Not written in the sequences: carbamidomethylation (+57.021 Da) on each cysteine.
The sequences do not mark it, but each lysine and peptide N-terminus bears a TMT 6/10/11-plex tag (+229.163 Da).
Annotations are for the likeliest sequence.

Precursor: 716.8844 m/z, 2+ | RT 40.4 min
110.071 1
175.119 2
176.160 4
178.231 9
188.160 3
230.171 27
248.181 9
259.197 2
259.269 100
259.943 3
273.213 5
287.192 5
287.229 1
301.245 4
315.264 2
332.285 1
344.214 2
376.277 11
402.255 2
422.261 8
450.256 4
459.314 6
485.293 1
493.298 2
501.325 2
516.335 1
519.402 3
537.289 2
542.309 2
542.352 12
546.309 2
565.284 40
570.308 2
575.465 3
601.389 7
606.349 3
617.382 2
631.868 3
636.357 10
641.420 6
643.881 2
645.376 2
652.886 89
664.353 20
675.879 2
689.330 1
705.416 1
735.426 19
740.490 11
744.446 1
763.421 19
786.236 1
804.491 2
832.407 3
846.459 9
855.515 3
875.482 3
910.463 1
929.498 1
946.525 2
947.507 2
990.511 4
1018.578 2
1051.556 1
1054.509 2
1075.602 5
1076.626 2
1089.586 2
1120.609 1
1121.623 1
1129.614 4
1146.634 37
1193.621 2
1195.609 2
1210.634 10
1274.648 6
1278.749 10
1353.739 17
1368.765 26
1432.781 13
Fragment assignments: 376.277 -> y1 +K, 287.192 -> b1 +G, 450.256 -> b2 +Y, 565.284 -> b3 +D, 664.353 -> b4 +V, 763.421 -> b5 +V, 910.463 -> b6 +M[+15.9949], 459.314 -> y2-CH4SO, 606.349 -> y3-CH4SO, 705.416 -> y4-CH4SO, 804.491 -> y5-CH4SO, 846.459 -> b6-CH4SO, 259.197 -> a1, 422.261 -> a2, 537.289 -> a3, 636.357 -> a4, 735.426 -> a5, 230.171 -> cleaved tag
Proposed sequence: GYDVVM[+15.9949]M[+15.9949]K
Conf.: 0.99
Lower-ranked matches: none
Chemical formula: C57[13C]8H107N11[15N]2O18S2
Calculated monoisotopic mass: 1431.7508 Da
Precursor error: +2.4 ppm
Matched intensity: 29%
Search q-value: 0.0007
Protein: UPF0180 protein YkuS (ykuS, O34783)
Protein positions: 22-29

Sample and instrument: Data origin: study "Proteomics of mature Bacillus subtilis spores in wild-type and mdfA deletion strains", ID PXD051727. The specimen is from Bacillus subtilis PY79. Recorded for this sample: strain: PY79; material: mature spores; extract: high pH reversed-phase peptide fraction; fraction: 7. The protein sample was treated with trypsin for digestion. Instrument | Orbitrap Fusion.